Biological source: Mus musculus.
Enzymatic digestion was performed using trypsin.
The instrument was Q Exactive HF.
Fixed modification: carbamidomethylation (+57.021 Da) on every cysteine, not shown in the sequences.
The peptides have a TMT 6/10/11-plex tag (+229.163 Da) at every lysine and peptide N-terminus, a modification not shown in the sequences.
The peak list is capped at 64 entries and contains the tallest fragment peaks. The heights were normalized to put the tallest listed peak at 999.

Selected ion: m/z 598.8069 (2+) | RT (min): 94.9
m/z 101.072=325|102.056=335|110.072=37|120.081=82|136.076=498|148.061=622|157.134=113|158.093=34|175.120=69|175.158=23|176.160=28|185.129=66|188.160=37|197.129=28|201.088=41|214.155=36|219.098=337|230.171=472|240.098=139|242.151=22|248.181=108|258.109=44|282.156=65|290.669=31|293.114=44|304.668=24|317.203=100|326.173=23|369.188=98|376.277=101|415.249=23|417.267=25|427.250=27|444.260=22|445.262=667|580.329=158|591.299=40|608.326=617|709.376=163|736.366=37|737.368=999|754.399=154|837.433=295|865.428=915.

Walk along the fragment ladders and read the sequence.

Precursor m/z = 598.8069, charge = 2+, neutral mass = 1195.599 Da.

b ladder (N-terminus first), start = proton (1.007):
b1 317.203: +316.196 = S with the terminal +229.16
b2 445.262: +128.059 = Q
b3 608.326: +163.064 = Y
b4 737.368: +129.042 = E
b5 865.428: +128.060 = Q
From: last b ion; to: whole peptide (MH+ - H2O); difference: 313.17 = an unread stretch

These steps get as far as SQYEQ[313.17], leaving the gaps open.

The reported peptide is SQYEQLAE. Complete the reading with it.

LAE weighs 313.164, for the gap of 313.17.
Its calculated mass is 1195.592 Da, and the precursor gives 1195.599.

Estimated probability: 99%
Ion assignments:
b4: 737.368
b5: 865.428
b2: 445.262
y1: 148.061
b3: 608.326
immonium Y: 136.076
intact tag: 230.171
y2: 219.098
immonium E: 102.056
immonium Q: 101.072
a5: 837.433
a4: 709.376
a3: 580.329
internal-EQ-H2O: 240.098
internal-LA-CO: 157.134
b1: 317.203
internal-LA: 185.129
internal-EQ: 258.109
internal-YE: 293.114
y2-H2O: 201.088
b3-NH3: 591.299
internal-QL-CO: 214.155
b2-H2O: 427.250
a2: 417.267
internal-QL: 242.151